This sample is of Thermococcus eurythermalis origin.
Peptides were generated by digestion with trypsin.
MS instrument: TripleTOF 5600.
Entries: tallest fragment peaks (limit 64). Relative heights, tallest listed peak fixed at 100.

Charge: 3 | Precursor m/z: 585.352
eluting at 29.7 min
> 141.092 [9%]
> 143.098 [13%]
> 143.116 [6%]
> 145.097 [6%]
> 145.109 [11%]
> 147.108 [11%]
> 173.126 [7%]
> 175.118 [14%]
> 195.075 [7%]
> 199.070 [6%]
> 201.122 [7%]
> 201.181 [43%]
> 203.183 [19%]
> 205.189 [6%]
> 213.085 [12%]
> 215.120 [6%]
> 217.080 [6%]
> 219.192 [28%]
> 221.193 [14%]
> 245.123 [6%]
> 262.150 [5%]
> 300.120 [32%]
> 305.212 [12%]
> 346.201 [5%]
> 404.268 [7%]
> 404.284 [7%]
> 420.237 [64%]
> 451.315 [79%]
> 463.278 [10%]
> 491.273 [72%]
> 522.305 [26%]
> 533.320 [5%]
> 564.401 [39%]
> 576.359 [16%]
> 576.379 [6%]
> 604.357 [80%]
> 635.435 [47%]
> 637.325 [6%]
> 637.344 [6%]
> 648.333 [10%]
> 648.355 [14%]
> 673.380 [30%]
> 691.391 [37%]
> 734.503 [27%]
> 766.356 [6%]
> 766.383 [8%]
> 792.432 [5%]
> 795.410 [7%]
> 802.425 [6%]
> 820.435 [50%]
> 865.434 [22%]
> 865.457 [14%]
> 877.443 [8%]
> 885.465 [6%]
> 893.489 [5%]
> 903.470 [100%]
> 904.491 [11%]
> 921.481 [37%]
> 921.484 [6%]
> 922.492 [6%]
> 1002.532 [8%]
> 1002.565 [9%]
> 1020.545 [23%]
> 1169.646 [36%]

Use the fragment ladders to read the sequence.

The uncharged mass of the precursor at m/z 585.352 (3+) is 1753.034 Da.

y series, reading in from the C-terminus, initial value water plus a proton (19.018):
y1 451.315: +432.297 = K(+304.21)
y2 564.401: +113.086 = L/I
y3 635.435: +71.034 = A
y4 734.503: +99.068 = V
From the last y ion to the whole peptide (MH+): 1019.54 = residues not identified by this step

The b ladder begins at 1.007 (a proton) and is read from the N-terminus:
b1 420.237: +419.230 = D with the terminal +304.21
b2 491.273: +71.036 = A
b3 604.357: +113.084 = L/I
b4 691.391: +87.034 = S
b5 820.435: +129.044 = E
b6 921.484: +101.049 = T
b7 1020.545: +99.061 = V

[iTRAQ8plex]-DALSETVVALK[iTRAQ8plex] is the matched peptide, and its calculated mass is 1753.045 Da. The mass differences alone cannot distinguish L from I.

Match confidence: 99%
Labelled peaks: internal-LS-CO 173.126; internal-SE-H2O 199.070; internal-LS 201.122; internal-SE 217.080; tag ion 305.212; b1 420.237; y1 451.315; a2 463.278; b2 491.273; y2 564.401; a3 576.359; b3 604.357; y3 635.435; b4-H2O 673.380; b4 691.391; y4 734.503; a5 792.432; b5-H2O 802.425; b5 820.435; a6 893.489; b6-H2O 903.470; b6 921.484; b6 isotope 922.492; b7-H2O 1002.532; b7 1020.545